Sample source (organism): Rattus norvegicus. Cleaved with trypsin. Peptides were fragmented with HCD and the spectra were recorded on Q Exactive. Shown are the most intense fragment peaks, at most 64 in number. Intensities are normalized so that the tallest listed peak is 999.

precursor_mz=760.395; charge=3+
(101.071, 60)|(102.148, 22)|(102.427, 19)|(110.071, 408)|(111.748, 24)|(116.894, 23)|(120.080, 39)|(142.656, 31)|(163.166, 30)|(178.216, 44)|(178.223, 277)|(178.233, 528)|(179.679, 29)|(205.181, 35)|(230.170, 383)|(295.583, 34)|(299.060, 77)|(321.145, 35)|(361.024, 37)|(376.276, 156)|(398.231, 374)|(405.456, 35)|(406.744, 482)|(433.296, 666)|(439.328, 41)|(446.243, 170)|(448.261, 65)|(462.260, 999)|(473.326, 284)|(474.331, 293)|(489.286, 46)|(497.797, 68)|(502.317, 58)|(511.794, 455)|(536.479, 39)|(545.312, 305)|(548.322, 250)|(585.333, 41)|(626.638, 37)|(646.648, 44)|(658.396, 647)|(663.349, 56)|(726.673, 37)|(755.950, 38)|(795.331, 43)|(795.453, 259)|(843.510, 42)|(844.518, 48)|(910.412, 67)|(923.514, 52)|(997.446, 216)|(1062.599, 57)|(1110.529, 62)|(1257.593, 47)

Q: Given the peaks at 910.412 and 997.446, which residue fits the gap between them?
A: The gap comes to 87.034. The residue that fits is serine (S), residue mass 87.032.

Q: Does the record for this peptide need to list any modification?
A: Yes. Reportable: a TMT 6/10/11-plex tag on the N-terminus, carbamidomethylation on C12, deamidation on N14 and a TMT 6/10/11-plex tag on K16.

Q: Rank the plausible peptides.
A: (+229.16)-SEVLHQVFISSC(+57.02)DN(+0.98)GK(+229.16)
Confidence: 0.99

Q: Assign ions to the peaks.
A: 101.071 -> immonium Q | 110.071 -> immonium H | 120.080 -> immonium F | 230.170 -> cleaved tag | 376.276 -> y(1) | 398.231 -> b(5)(2+) | 433.296 -> y(2) | 446.243 -> b(2) | 462.260 -> b(6)(2+) | 511.794 -> b(7)(2+) | 545.312 -> b(3) | 548.322 -> y(3) | 585.333 -> b(8)(2+) | 658.396 -> b(4) | 663.349 -> y(4) | 795.453 -> b(5) | 910.412 -> y(6) | 923.514 -> b(6) | 997.446 -> y(7) | 1110.529 -> y(8) | 1257.593 -> y(9)

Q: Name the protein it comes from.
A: N-acetylgalactosaminyltransferase 7 (Galnt7, Q9R0C5), residues 629 to 644.

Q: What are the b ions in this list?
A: b2, b3, b4, b5, b6, b7 and b8.

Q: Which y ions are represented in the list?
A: y1, y2, y3, y4, y6, y7, y8 and y9.

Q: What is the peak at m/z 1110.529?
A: The signal at m/z 1110.529 is annotated y(8): the last 8 residues (ISSCDNGK), charge 1+.